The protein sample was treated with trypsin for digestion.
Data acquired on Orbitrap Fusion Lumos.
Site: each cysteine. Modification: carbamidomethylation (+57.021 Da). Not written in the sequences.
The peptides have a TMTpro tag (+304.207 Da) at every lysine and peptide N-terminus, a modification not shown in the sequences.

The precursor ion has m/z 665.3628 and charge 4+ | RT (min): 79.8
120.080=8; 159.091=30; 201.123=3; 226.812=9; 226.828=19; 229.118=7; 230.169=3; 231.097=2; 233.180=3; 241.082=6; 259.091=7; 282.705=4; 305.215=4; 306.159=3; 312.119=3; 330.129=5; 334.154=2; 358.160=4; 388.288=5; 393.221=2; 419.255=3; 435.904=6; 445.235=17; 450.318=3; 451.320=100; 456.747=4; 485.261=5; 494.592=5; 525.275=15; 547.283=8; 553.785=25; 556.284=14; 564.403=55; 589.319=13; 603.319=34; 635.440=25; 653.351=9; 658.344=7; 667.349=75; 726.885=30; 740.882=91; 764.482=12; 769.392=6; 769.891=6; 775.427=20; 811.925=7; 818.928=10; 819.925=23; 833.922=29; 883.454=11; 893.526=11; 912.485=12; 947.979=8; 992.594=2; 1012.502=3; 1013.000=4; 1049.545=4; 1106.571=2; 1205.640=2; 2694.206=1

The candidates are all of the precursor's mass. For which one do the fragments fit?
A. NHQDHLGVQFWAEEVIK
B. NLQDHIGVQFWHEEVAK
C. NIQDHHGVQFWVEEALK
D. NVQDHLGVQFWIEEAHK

C, which is NIQDHHGVQFWVEEALK. Ion matches (b and y): 16 for A, 5 for B, 25 for C and 2 for D.

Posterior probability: 99%
Peak annotations: y1 (451.32), y2 (564.40), y2++ (282.71), y3 (635.44), y4 (764.48), y5 (893.53), y6 (992.59), b1 (419.26), b4 (775.43), b5 (912.49), b5++ (456.75), b6 (1049.55), b6++ (525.28), b7 (1106.57), b7++ (553.79), b8 (1205.64), b8++ (603.32), b9++ (667.35), b9+++ (445.24), b10++ (740.88), b11++ (833.92), b11+++ (556.28), b12++ (883.45), b13++ (947.98), b14++ (1012.50), b9-H2O++ (658.34), int. VE-CO (201.12), int. VE (229.12), int. EE-CO (231.10), int. EE-H2O (241.08), int. EE (259.09), int. FW-CO (306.16), int. EEA-H2O (312.12), int. EEA (330.13), int. FW (334.15), int. VEE (358.16), imm(F) (120.08), imm(W) (159.09), intact tag (305.22), b14++ isotope (1013.00)